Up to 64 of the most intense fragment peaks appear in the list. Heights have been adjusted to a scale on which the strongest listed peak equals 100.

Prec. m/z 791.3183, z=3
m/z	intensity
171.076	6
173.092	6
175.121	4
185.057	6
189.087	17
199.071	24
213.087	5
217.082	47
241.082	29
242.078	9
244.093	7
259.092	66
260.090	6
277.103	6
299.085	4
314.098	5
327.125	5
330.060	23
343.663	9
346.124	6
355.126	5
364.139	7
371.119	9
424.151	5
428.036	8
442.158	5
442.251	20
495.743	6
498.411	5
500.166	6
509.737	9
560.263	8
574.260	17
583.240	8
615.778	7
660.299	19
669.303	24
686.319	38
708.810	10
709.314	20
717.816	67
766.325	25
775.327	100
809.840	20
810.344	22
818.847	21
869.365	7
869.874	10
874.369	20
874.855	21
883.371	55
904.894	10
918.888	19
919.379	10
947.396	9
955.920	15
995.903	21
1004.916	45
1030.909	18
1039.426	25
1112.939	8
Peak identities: 173.092 [int(TA)]; 189.087 [int(SE-28)]; 199.071 [int(SE-18)]; 217.082 [int(SE)]; 242.078 [int(GDS-18)]; 244.093 [int(NE)]; 259.092 [y2-18]; 260.090 [int(GDS)]; 277.103 [y2]; 343.663 [b5^2]; 346.124 [y3-18]; 364.139 [y3]; 442.251 [b3]; 509.737 [b8^2]; 574.260 [b9^2]; 615.778 [b10-18^2]; 660.299 [b11^2]; 669.303 [b5-17]; 686.319 [b5]; 708.810 [b12-18^2]; 709.314 [b12-17^2]; 717.816 [b12^2]; 766.325 [b13-18^2]; 775.327 [b13^2]; 809.840 [b14-18^2]; 810.344 [b14-17^2]; 818.847 [b14^2]; 874.369 [b15-18^2]; 874.855 [b15-17^2]; 883.371 [b15^2]; 918.888 [b16^2]; 947.396 [b17^2]; 995.903 [b18-18^2]; 1004.916 [b18^2]; 1039.426 [b19-18^2]; 1112.939 [b20^2]
Peptide matches: {"ERREDFANETADDSEAGDSEE": "99%"}
Molecular formula: C92H138N28O46
Matched intensity: 79%
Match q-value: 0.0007
Protein match: Small ribosomal subunit protein bS6 (rpsF, A6THB1)
Protein positions: 111-131
Precursor neutral mass: 2370.933 Da

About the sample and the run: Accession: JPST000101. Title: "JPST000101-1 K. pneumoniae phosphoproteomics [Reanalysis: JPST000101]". Organism: Klebsiella pneumoniae. Experimental condition: extract: phosphopeptide enrichment. Protein digestion was performed with trypsin. Instrument used: TripleTOF 5600.